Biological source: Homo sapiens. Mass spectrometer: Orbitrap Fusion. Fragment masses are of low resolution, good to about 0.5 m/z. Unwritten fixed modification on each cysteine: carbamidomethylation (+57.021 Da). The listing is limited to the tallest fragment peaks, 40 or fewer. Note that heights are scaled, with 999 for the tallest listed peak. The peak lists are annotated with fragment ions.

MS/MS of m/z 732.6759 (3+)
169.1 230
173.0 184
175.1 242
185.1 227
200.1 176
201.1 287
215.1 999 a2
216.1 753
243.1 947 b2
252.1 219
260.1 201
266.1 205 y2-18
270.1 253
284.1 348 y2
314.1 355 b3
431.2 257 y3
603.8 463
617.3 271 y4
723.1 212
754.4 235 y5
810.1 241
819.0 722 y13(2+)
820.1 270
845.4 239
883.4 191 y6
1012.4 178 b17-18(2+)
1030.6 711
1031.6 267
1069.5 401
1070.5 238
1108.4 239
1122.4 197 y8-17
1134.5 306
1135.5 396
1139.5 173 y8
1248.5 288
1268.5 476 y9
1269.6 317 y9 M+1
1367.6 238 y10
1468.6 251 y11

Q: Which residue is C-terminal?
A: Lysine [K].

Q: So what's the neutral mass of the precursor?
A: Take the m/z, subtract 1.00728, multiply what remains by 3, and you get 2195.006 Da.

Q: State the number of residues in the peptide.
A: The peptide is 18 residues long.

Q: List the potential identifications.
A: IEAMDPATVEQQEHWFEK[Label:13C(6)15N(2)]
Est. probability: 0.99

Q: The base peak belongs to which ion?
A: m/z 215.1 is a2: the first 2 residues (IE), charge 1+, minus CO.

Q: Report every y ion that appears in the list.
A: y2, y3, y4, y5, y6, y8, y9, y10, y11 and y13.

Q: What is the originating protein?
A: OTU domain-containing protein 5 (OTUD5, Q96G74), residues 188 to 205.

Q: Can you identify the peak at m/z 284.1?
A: The identity of the m/z 284.1 peak is y2: the last 2 residues (EK), charge 1+.